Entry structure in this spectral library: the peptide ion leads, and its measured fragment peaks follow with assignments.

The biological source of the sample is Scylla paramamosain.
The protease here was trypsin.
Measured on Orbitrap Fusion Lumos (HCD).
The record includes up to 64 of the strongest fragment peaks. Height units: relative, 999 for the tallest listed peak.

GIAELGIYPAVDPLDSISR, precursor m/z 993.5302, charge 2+
110.071(89) | 120.081(73) | 136.076(90) = Y immonium |
141.102(29) = internal PA-CO | 143.118(167) = a2 | 158.092(36) = y1-NH3 |
169.097(56) = internal PA | 171.113(147) = b2 | 173.092(30) = internal AE-CO |
173.128(42) = internal SI-CO | 175.119(119) = y1 | 178.301(54) |
183.149(54) = internal PL-CO | 197.128(57) | 201.087(137) = internal AE |
201.123(43) = internal SI | 211.144(50) = internal PL | 211.180(76) |
215.139(33) = internal EL-CO | 225.123(46) = internal EL-H2O | 228.134(49) |
239.175(48) | 241.155(29) | 242.150(114) = b3 |
243.134(30) = internal EL | 245.124(55) = y2-NH3 | 254.150(34) |
258.109(30) | 262.151(32) = y2 | 268.165(35) = internal PAV |
269.150(49) | 296.197(29) | 299.171(37) |
300.155(37) = internal ELG | 310.212(42) | 313.223(30) |
314.171(48) = internal IAE | 326.171(139) = internal DPL | 343.197(44) = a4 |
367.234(47) | 371.193(78) = b4 | 383.192(111) = internal PAVD |
395.192(58) | 400.219(29) | 413.203(92) = internal PLDS |
428.214(48) | 439.255(79) | 441.197(28) = internal DPLD |
444.256(41) = y4-H2O | 462.267(458) = y4 | 498.292(32) |
508.276(31) | 513.303(42) | 577.293(33) = y5 |
769.419(70) = y7-H2O | 770.406(62) = y7-NH3 | 787.430(999) = y7 |
871.463(55) | 902.457(32) = y8 | 1169.616(141) = y11 |
1170.618(183) = y11 13C | 1332.679(56) = y12 | 1333.683(85) = y12 13C |
1503.787(53)
Reliability: 99%

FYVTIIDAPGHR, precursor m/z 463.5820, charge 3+
110.071(65) = H immonium | 120.081(771) = F immonium | 128.107(30) |
136.076(637) = Y immonium | 158.092(39) = y1-NH3 | 166.086(205) |
171.149(774) | 173.128(76) = internal VT-CO | 175.119(258) = y1 |
178.306(18) | 183.113(67) = internal VT-H2O | 187.144(356) = internal TI-CO |
195.088(28) = internal GH | 197.128(18) = internal TI-H2O | 199.144(999) |
199.180(62) = internal II-CO | 201.123(108) = internal VT | 215.139(100) = internal TI |
219.149(24) | 227.175(18) = internal II | 229.118(60) = internal ID |
233.630(143) = y4^2 | 235.144(111) = internal YV-CO | 252.146(41) |
253.191(33) | 263.139(70) = internal YV | 265.155(494) |
269.148(19) = y5^2 | 283.144(562) = a2 | 292.141(47) = internal PGH |
295.152(43) = y2-NH3 | 296.197(93) | 298.213(48) |
300.156(18) = internal IDA | 305.161(21) | 309.167(33) |
311.139(233) = b2 | 312.178(41) = y2 | 342.202(27) = internal IID |
344.197(24) | 346.176(98) = internal YVT-H2O | 352.173(37) = y3-NH3 |
363.178(18) = internal APGH | 364.187(41) = internal YVT | 369.199(158) = y3 |
406.220(46) | 410.207(34) = b3 | 449.225(145) = y4-NH3 |
466.252(532) = y4 | 477.255(18) | 493.244(95) = b4-H2O |
511.255(35) = b4 | 519.279(48) | 520.261(59) = y5-NH3 |
537.289(732) = y5 | 606.328(24) = b5-H2O | 634.305(21) = y6-H2O |
635.288(34) = y6-NH3 | 652.316(489) = y6 | 747.389(26) = y7-H2O |
748.372(22) = y7-NH3 | 765.400(372) = y7 | 878.484(107) = y8 |
979.532(91) = y9
Reliability: 99%